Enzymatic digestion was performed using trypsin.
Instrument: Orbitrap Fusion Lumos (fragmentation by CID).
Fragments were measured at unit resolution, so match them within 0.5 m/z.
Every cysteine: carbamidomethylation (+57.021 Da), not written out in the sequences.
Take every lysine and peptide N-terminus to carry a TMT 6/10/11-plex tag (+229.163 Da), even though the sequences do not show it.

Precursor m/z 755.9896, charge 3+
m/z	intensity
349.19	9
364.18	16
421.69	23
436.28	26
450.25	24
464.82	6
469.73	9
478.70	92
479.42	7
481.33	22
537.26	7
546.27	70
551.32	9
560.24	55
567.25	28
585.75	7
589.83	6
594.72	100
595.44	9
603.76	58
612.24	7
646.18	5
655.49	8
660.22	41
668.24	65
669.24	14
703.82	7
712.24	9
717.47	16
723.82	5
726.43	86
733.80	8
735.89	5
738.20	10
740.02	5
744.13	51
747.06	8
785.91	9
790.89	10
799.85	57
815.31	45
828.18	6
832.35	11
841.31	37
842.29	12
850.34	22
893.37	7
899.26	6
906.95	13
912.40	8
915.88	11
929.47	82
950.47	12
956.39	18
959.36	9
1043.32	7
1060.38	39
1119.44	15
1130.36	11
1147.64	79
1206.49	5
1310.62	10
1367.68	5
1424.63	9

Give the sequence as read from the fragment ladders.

The neutral mass is 2264.947 Da for the 3+ precursor at m/z 755.9896.

The y ions, taken from the C-terminus, build up from water plus a proton (19.018):
y? 349.19: +330.17 = a gap of unknown composition
y? 436.28: +87.09 = S
y? 567.25: +130.97 = M
y? 668.24: +100.99 = T
y? 815.31: +147.07 = F
y? 929.47: +114.16 = N
y? 1060.38: +130.91 = M
y? 1147.64: +87.26 = S
y? 1310.62: +162.98 = Y
y? 1367.68: +57.06 = G
y? 1424.63: +56.95 = G
Delta (MH+ - last y): 841.32 = a gap of unknown composition

Starting from a proton (1.007), the b series reads from the N-terminus:
b? 481.33: +480.32 = possibly H + N, after taking off the terminal +229.16 (order not shown)
b? 612.24: +130.91 = M
b? 899.26: +287.02 = possibly M + R, or T + W (order not shown)
b? 956.39: +57.13 = G
b? 1119.44: +163.05 = Y
b? 1206.49: +87.05 = S

Between the cleavages of b 612.24 and y 1424.63, by the precursor mass: 230.09 = possibly D + D, or E + T, or M + V (order not shown)

So far the sequence reads (480.32 Da)M(230.09 Da)GGYSMNFTMS(330.17 Da), with masses in place of the unread parts.

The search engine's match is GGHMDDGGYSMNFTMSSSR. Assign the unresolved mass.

- (tmt)-GGH: calculated 480.265, observed 480.32
- DD: calculated 230.054, observed 230.09
- SSR: calculated 330.165, observed 330.17
Total: 2264.945 Da calculated, 2264.947 Da from the precursor.

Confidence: secure, 99%
Peaks accounted for: 349.19 -> y3, 364.18 -> b5^2+, 421.69 -> b6^2+, 436.28 -> y4, 450.25 -> b7^2+, 478.70 -> b8^2+, 481.33 -> b3, 551.32 -> b9-H2O^2+, 560.24 -> b9^2+, 567.25 -> y5, 594.72 -> b10-H2O^2+, 603.76 -> b10^2+, 612.24 -> b4, 660.22 -> b11-H2O^2+, 668.24 -> y6, 703.82 -> y13-H2O^2+, 717.47 -> b12-H2O^2+, 726.43 -> b12^2+, 790.89 -> b13-H2O^2+, 799.85 -> b13^2+, 815.31 -> y7, 828.18 -> y15^2+, 841.31 -> b14-H2O^2+, 850.34 -> b14^2+, 893.37 -> y16^2+, 899.26 -> b7, 906.95 -> b15-H2O^2+, 912.40 -> y8-NH3, 915.88 -> b15^2+, 929.47 -> y8, 950.47 -> b16-H2O^2+, 956.39 -> b8, 959.36 -> b16^2+, 1043.32 -> y9-NH3, 1060.38 -> y9, 1119.44 -> b9, 1130.36 -> y10-NH3, 1147.64 -> y10, 1206.49 -> b10, 1310.62 -> y11, 1367.68 -> y12, 1424.63 -> y13